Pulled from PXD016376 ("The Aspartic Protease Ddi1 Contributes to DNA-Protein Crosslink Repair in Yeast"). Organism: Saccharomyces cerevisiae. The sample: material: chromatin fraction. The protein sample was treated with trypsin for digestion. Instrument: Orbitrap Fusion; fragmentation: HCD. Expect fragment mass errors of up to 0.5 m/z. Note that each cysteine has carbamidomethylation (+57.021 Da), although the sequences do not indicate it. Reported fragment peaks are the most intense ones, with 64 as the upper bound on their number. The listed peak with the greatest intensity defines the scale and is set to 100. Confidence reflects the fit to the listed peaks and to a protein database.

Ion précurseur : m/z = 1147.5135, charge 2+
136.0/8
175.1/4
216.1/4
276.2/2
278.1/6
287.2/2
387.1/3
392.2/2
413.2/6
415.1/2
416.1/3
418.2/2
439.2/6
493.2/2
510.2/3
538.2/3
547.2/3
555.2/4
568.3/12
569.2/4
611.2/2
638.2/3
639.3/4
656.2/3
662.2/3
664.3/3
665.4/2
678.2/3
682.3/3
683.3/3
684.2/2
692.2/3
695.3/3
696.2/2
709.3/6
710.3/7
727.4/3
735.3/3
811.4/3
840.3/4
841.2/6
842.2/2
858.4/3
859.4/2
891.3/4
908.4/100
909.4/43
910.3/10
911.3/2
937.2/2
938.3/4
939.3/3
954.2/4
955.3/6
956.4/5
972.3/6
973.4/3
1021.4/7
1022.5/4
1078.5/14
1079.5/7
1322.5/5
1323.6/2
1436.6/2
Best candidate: YGGYNTAMNPFGIPQDEYTR, 99%
Modified residues: none; Theoretical neutral mass: 2293.0110 Da; Mass error: +0.6 ppm; Share of listed intensity explained: 76%; Bonds covered: 15 of 19; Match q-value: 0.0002; Species: Saccharomyces cerevisiae; Order not shown by the fragments: Y1-G3, Y4-N5, P10-F11
Fragment assignments: 175.1: y1 +R, 276.2: y2 +T, 439.2: y3 +Y, 568.3: y4 +E, 683.3: y5 +D, 811.4: y6 +Q, 908.4: y7 +P, 1021.4: y8 +I, 1078.5: y9 +G, 1322.5: y11 +PF, 1436.6: y12 +N, 278.1: b3 +YGG, 555.2: b5 +YN, 656.2: b6 +T, 727.4: b7 +A, 858.4: b8 +M, 972.3: b9 +N, 891.3: y7-17, 538.2: b5-17, 638.2: b6-18, 639.3: b6-17, 709.3: b7-18, 710.3: b7-17, 840.3: b8-18, 841.2: b8-17, 955.3: b9-17, 413.2: a4, 569.2: y4 iso1, 842.2: b8-17 iso1, 909.4: y7 iso1, 956.4: b9-17 iso1, 973.4: b9 iso1, 1022.5: y8 iso1, 1079.5: y9 iso1, 1323.6: y11 iso1